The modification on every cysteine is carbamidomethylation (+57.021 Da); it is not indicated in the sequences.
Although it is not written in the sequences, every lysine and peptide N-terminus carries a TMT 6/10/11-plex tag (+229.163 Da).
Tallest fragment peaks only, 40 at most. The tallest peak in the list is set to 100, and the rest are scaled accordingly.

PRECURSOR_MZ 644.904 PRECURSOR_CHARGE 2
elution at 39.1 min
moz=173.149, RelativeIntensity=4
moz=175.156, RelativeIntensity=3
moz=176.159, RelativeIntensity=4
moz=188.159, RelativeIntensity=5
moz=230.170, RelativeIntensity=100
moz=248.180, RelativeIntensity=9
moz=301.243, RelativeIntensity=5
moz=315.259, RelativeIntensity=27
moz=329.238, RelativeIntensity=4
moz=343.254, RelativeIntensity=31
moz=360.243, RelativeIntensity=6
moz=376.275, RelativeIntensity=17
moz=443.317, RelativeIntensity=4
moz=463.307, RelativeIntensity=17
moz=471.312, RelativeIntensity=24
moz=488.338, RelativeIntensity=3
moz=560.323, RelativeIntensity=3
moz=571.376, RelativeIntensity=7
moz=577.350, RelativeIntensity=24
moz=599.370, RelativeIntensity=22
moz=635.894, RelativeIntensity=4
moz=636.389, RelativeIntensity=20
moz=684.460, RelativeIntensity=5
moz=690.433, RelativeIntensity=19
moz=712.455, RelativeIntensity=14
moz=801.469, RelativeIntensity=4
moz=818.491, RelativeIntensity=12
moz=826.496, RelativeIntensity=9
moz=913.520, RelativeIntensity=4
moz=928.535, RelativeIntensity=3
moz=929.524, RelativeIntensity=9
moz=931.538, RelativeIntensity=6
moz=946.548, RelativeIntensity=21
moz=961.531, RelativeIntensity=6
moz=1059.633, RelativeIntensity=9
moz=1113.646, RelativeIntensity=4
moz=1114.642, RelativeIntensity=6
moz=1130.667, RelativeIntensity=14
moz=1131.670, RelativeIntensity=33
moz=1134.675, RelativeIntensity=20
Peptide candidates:
#1 IQQLNSK (near certain, 99%)
Molecular formula: C51[13C]8H103N13[15N]2O16
Monoisotopic mass: 1287.7916 Da
Order not fixed by the main ion series: none
Peak annotations: [(376.275, "y1"), (463.307, "y2"), (577.350, "y3"), (690.433, "y4"), (818.491, "y5"), (946.548, "y6"), (343.254, "b1"), (471.312, "b2"), (599.370, "b3"), (712.455, "b4"), (826.496, "b5"), (913.520, "b6"), (560.323, "y3-NH3"), (801.469, "y5-NH3"), (928.535, "y6-H2O"), (929.524, "y6-NH3"), (315.259, "a1"), (443.317, "a2"), (571.376, "a3"), (684.460, "a4"), (635.894, "prec-H2O 2+"), (636.389, "prec-NH3 2+"), (230.170, "whole tag")]

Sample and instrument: Organisms in this study: Homo sapiens and Mus musculus. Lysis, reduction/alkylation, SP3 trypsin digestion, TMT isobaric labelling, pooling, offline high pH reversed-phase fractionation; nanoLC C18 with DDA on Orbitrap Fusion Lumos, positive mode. Recorded for this sample: method: TMT isobaric labelling, high pH reversed-phase fractionation, nanoLC-MS/MS DDA; fraction: fraction 3. The protease here was trypsin. Fragmentation used: HCD.